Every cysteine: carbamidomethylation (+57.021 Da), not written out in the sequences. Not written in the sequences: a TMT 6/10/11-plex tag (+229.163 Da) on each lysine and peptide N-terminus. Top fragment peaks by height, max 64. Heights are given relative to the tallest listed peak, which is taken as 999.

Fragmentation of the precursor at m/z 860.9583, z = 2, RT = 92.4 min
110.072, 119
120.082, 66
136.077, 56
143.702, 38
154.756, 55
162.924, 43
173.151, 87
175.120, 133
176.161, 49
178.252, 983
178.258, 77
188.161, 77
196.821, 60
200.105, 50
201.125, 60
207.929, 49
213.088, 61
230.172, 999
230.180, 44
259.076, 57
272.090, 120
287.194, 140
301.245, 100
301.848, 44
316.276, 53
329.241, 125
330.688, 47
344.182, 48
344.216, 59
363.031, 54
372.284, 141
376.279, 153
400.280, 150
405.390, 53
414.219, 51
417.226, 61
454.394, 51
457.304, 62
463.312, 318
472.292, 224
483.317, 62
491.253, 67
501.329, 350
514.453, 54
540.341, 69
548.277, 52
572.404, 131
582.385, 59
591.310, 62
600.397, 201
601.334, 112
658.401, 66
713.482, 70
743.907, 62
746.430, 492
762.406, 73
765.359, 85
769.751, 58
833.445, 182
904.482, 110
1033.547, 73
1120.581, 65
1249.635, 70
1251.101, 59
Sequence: VLSEFAEDEPTVR [very likely, 90%]
PTMs: only the fixed ones
Calculated mass: 1719.8882 Da
Error: +8.0 ppm
Share of listed intensity explained: 25%
Cleavages seen: 5 of 12
Protein match: Carbonic anhydrase (Dhaf_2660, B8FW74)
Protein positions: 138-150
Species: Desulfitobacterium hafniense
Observed mass: 1719.902 Da
Explained peaks: {"y(1)": 175.12, "y(4)": 472.29, "y(5)": 601.33, "b(1)": 329.24, "b(4)": 658.40, "b(8)": 1120.58, "b(9)": 1249.64, "a(1)": 301.25, "imm F": 120.08, "intact tag": 230.17}

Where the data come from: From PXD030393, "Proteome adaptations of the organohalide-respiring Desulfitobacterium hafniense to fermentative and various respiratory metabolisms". The material is from Desulfitobacterium hafniense DCB-2. Sample details: strain: DCB-2; material: cells; extract: OFF-Gel peptide fraction; fraction: 01. The digestion used trypsin. Measured on Orbitrap Fusion Lumos (HCD).